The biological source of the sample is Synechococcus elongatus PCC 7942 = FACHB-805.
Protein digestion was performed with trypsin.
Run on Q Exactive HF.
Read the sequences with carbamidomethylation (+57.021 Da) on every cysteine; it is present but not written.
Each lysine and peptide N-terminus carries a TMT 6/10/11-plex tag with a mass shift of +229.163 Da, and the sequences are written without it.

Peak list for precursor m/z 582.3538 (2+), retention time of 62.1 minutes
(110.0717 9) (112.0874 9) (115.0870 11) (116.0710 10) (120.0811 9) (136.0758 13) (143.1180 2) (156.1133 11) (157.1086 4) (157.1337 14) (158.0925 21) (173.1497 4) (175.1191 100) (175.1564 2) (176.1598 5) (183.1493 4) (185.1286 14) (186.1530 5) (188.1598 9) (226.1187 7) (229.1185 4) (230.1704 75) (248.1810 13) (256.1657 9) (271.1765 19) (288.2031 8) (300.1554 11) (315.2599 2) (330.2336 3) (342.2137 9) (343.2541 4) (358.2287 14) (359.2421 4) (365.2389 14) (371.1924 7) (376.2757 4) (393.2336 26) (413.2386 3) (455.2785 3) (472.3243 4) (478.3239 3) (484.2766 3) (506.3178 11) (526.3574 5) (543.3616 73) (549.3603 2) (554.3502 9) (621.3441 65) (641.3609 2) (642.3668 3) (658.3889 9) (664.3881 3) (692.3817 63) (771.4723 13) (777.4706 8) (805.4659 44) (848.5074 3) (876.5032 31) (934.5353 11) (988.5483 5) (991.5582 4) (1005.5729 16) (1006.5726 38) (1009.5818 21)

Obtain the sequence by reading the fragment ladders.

The precursor at m/z 582.3538 with charge 2+ has a neutral mass of 1162.693 Da.

y ions in order from the C-terminus, measured from water plus a proton (19.018):
y1 175.1191: +156.1013 = R
y2 288.2031: +113.0840 = L/I
y3 359.2421: +71.0390 = A
y4 472.3243: +113.0822 = L/I
y5 543.3616: +71.0373 = A
y6 658.3889: +115.0273 = D
y7 771.4723: +113.0834 = L/I
From the final y ion to the full peptide (MH+): 392.23 = Y with the terminal +229.16

b ladder, starting at 1.007 for a proton, read from the N-terminus:
b1 393.2336: +392.2263 = Y with the terminal +229.16
b2 506.3178: +113.0842 = L/I
b3 621.3441: +115.0263 = D
b4 692.3817: +71.0376 = A
b5 805.4659: +113.0842 = L/I
b6 876.5032: +71.0373 = A
Step from the last b ion to MH+ less water: 269.19 = a gap consistent with L/I + R

The assignment is YLDALAIR, and calculation gives its mass as 1162.691 Da. The masses do not tell L from I, so that choice is not read from the ladders.

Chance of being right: 0.99
What each peak is: {"112.0874": "imm. R-NH3", "136.0758": "imm. Y", "157.1086": "y1-H2O", "157.1337": "AL-CO internal", "158.0925": "y1-NH3", "175.1191": "y1", "185.1286": "AL internal", "229.1185": "LD internal", "230.1704": "tag ion", "256.1657": "ALA internal", "271.1765": "y2-NH3", "288.2031": "y2", "300.1554": "LDA internal", "342.2137": "y3-NH3", "359.2421": "y3", "365.2389": "a1", "371.1924": "DALA internal", "393.2336": "b1", "413.2386": "LDAL internal", "472.3243": "y4", "478.3239": "a2", "506.3178": "b2", "543.3616": "y5", "621.3441": "b3", "641.3609": "y6-NH3", "658.3889": "y6", "664.3881": "a4", "692.3817": "b4", "771.4723": "y7", "777.4706": "a5", "805.4659": "b5", "848.5074": "a6", "876.5032": "b6"}